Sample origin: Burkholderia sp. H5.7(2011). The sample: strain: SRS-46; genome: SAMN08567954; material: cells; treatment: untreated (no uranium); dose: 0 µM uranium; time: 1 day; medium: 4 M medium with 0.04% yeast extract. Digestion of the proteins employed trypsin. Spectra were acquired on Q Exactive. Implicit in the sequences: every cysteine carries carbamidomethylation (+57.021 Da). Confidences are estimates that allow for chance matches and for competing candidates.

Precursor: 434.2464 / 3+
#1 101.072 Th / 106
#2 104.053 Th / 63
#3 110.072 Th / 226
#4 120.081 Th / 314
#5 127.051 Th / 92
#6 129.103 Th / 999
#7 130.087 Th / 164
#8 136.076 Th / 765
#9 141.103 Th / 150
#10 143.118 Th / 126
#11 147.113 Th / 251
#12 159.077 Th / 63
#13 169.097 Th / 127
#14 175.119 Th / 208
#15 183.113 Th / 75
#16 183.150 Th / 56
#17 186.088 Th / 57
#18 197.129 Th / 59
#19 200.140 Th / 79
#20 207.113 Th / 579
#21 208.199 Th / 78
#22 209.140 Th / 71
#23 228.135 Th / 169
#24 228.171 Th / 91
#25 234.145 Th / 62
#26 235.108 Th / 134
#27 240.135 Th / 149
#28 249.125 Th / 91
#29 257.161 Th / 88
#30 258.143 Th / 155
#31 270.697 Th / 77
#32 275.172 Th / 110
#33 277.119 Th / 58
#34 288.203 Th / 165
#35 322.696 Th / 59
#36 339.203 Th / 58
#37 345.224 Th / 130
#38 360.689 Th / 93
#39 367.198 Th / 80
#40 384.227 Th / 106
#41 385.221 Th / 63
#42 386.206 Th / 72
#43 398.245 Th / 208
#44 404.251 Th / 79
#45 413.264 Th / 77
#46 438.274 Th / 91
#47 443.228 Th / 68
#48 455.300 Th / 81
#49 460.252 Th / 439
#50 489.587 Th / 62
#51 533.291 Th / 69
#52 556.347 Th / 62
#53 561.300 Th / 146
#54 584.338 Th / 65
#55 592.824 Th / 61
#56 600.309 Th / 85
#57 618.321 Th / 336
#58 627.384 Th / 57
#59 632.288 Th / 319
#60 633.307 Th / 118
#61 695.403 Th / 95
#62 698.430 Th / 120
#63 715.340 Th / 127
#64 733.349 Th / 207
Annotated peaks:
  147.113 y1
  275.172 y2
  460.252 y4
  561.300 y5
  618.321 y6
  733.349 y7
  228.171 b2
  455.300 b4
  129.103 y1-H2O
  130.087 y1-NH3
  257.161 y2-H2O
  258.143 y2-NH3
  385.221 y3-H2O
  386.206 y3-NH3
  443.228 y4-NH3
  600.309 y6-H2O
  715.340 y7-H2O
  592.824 y11-NH3++
  438.274 b4-NH3
  101.072 imm(Q)
Top hit: VKLNLDGTGQQK
Certainty: 0.99
Modifications: none
Calculated mass: 1299.7147 Da
Error: +2.1 ppm
Explained intensity: 39%
Bond coverage: 8 of 11
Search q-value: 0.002
Precursor neutral mass: 1299.717 Da